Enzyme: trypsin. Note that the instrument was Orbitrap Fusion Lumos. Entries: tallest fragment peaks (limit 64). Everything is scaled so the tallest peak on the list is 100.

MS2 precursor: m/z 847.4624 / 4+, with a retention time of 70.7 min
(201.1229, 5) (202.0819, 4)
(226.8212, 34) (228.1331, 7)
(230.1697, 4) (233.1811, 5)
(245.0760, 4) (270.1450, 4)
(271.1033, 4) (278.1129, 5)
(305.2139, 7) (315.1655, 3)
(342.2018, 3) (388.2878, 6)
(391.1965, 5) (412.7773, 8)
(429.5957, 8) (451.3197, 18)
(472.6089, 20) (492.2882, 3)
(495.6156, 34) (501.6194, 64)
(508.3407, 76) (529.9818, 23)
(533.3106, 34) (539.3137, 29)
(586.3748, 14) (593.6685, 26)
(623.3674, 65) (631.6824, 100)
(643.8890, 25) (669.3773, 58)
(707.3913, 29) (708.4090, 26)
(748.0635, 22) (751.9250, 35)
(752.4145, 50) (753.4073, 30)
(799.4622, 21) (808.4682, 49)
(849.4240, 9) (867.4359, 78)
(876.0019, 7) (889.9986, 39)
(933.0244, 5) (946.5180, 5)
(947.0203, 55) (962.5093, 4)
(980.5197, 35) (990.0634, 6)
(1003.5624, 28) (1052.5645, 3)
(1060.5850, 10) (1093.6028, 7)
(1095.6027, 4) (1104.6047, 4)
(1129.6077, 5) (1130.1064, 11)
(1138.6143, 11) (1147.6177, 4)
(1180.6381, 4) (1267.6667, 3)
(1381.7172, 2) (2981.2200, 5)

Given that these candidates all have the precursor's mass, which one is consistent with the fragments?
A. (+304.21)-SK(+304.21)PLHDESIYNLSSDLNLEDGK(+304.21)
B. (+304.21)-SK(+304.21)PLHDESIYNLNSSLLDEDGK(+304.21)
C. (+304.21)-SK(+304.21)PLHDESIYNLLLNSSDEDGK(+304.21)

Answer: B
For the b and y ions, the match counts are 21 for A, 29 for B and 22 for C.

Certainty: secure, 99%
Fragment matches:
m/z 201.1229: internal-SI
m/z 202.0819: internal-NS
m/z 228.1331: internal-NL
m/z 245.0760: internal-DE
m/z 278.1129: internal-YN
m/z 305.2139: whole tag
m/z 315.1655: internal-LNS
m/z 342.2018: internal-LLD
m/z 391.1965: internal-IYN
m/z 412.7773: b2++
m/z 429.5957: b6+++
m/z 451.3197: y1
m/z 472.6089: b7+++
m/z 501.6194: b8+++
m/z 508.3407: y2
m/z 539.3137: b9+++
m/z 586.3748: b5++
m/z 593.6685: b10+++
m/z 623.3674: y3
m/z 631.6824: b11+++
m/z 643.8890: b6++
m/z 669.3773: b12+++
m/z 707.3913: b13+++
m/z 708.4090: b7++
m/z 751.9250: b8++
m/z 752.4145: y4
m/z 799.4622: b9-H2O++
m/z 808.4682: b9++
m/z 849.4240: y5-H2O
m/z 867.4359: y5
m/z 889.9986: b10++
m/z 947.0203: b11++
m/z 962.5093: y6-H2O
m/z 980.5197: y6
m/z 1003.5624: b12++
m/z 1060.5850: b13++
m/z 1093.6028: y7
m/z 1129.6077: precursor+++
m/z 1138.6143: b15-H2O++
m/z 1147.6177: b15++
m/z 1180.6381: y8
m/z 1267.6667: y9
m/z 1381.7172: y10